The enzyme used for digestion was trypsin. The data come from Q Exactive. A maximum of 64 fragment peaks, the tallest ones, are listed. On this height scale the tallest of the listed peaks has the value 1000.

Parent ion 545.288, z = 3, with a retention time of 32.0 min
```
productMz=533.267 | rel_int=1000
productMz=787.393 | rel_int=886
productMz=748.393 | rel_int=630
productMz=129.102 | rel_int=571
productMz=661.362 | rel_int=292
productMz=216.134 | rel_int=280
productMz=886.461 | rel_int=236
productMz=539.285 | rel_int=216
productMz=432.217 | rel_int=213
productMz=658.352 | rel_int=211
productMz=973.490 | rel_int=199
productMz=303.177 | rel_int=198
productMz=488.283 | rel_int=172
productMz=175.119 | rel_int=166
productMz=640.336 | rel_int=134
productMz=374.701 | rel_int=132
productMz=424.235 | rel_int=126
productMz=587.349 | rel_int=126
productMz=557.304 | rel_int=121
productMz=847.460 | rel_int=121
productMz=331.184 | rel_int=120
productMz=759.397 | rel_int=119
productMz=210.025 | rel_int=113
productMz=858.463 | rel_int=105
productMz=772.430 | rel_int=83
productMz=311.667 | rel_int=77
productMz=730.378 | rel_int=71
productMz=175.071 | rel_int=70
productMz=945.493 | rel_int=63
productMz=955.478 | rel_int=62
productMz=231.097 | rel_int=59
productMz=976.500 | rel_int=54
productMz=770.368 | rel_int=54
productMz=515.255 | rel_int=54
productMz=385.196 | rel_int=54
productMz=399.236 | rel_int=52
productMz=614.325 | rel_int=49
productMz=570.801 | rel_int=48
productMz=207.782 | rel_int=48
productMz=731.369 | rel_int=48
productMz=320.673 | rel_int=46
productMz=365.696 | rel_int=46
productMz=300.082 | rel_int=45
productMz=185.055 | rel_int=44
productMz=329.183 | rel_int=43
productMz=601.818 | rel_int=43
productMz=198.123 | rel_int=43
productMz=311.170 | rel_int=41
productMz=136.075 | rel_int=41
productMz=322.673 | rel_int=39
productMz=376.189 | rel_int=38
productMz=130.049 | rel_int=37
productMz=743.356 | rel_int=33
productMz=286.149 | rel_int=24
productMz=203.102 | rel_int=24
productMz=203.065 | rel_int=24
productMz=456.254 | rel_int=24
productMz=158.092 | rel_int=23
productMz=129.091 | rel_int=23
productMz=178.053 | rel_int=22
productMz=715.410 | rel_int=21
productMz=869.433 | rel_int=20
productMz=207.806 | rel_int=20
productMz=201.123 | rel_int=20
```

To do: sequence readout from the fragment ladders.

Precursor (3+) at m/z 545.288: neutral mass 1632.842 Da.

Reading the y ions from the C-terminus, with water plus a proton (19.018) as the start:
y1 175.119: +156.101 = R
y 303.177: +128.058 = a gap, perhaps Q, or A + G
y 432.217: +129.040 = E
y 533.267: +101.050 = T
y 661.362: +128.095 = K
y 748.393: +87.031 = S
y 847.460: +99.067 = V
y 976.500: +129.040 = E
The last y ion falls 657.35 short of MH+, which corresponds to a stretch of undetermined residues

b ions: N-terminus first, starting mass one proton (1.007):
b 399.236: +398.229 = a stretch of undetermined residues
b 456.254: +57.018 = G
b 557.304: +101.050 = T
b 658.352: +101.048 = T
b 787.393: +129.041 = E
b 886.461: +99.068 = V
b 973.490: +87.029 = S

Together the steps give <398.229>GTTEVSKTE<128.058>R, with each open stretch written as its mass.

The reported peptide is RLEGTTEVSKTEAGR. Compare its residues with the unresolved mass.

Gap 398.229 -> RLE (398.228)
Gap 128.058 -> AG (128.059)
Its calculated mass is 1632.843 Da, and the precursor gives 1632.842.

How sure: high
What each peak is:
158.092 y1-NH3+
175.119 y1+
198.123 int. SK-H2O
203.102 int. TT
216.134 int. SK
231.097 int. TE
286.149 y3-NH3+
303.177 y3+
320.673 b6-H2O++
322.673 y6-NH3++
331.184 y6++
365.696 y7-H2O++
374.701 y7++
385.196 b7-H2O++
399.236 b3+
424.235 y8++
432.217 y4+
456.254 b4+
515.255 y5-H2O+
533.267 y5+
557.304 b5+
601.818 b11++
640.336 b6-H2O+
658.352 b6+
661.362 y6+
730.378 b14++
731.369 y7-NH3+
748.393 y7+
759.397 a7+
770.368 b7-NH3+
787.393 b7+
847.460 y8+
858.463 a8+
869.433 b8-NH3+
886.461 b8+
945.493 a9+
955.478 b9-H2O+
973.490 b9+
976.500 y9+